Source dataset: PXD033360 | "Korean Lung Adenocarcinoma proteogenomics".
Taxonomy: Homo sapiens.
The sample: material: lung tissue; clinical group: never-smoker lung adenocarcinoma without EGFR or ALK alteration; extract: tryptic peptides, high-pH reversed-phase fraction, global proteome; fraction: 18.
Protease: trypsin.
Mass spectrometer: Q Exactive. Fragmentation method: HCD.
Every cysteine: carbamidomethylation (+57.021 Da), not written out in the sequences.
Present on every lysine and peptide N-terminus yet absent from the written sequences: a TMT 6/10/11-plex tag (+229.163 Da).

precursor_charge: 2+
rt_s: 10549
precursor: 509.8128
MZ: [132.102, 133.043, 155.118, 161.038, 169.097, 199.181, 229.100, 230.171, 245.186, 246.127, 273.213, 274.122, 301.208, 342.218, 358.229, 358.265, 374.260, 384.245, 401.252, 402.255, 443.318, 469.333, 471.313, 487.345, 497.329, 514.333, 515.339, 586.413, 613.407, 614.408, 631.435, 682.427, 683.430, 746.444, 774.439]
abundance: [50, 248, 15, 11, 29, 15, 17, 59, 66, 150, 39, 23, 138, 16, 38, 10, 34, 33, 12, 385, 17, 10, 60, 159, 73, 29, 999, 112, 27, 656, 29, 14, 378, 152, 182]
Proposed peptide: ATLVCLI
Confidence: very strong
Mods: only the fixed ones; Mass error: +1.5 ppm; Matched intensity: 83%; Cleavages seen: 6 of 6; Order taken from the database: none
Peak identities:
- y1, 132.102
- imm C(cam), 133.043
- whole tag, 230.171
- y2, 245.186
- int(CL-CO), 246.127
- a1, 273.213
- int(CL), 274.122
- b1, 301.208
- a2, 374.260
- b2-H2O, 384.245
- b2, 402.255
- a3, 487.345
- b3-H2O, 497.329
- b3, 515.339
- a4, 586.413
- b4, 614.408
- a5, 746.444
- b5, 774.439